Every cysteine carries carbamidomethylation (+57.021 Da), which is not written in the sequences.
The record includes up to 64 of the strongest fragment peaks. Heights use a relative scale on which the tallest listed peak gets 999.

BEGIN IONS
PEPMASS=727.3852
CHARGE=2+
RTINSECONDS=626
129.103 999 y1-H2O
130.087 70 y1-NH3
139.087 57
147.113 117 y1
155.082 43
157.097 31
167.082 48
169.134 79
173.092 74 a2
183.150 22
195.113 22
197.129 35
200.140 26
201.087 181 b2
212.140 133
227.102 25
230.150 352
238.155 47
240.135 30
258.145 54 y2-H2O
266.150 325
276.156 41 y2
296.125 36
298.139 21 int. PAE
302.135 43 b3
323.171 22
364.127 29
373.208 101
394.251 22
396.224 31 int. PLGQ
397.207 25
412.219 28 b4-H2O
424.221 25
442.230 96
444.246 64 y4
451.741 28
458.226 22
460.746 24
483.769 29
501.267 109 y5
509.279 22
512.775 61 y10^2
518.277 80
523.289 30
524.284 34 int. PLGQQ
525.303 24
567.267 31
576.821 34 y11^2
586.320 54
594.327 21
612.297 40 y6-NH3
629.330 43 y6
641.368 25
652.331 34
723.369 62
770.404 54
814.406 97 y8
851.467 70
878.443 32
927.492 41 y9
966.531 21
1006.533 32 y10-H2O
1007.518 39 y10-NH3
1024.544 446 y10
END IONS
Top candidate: AETKPLGQQGPAEK (99%)
Formula: C62H104N18O22; Monoisotopic mass: 1452.7573 Da; Matched intensity: 54%; Precursor neutral mass: 1452.756 Da; Residues whose order the peaks leave open: A1-E2, G7-Q8, P11-A12

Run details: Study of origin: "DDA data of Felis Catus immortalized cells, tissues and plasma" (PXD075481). Organism(s): Felis catus. The sample: material: brain tissue; health: healthy. The proteins had been digested by trypsin. Instrument: Q Exactive HF (fragmentation by HCD).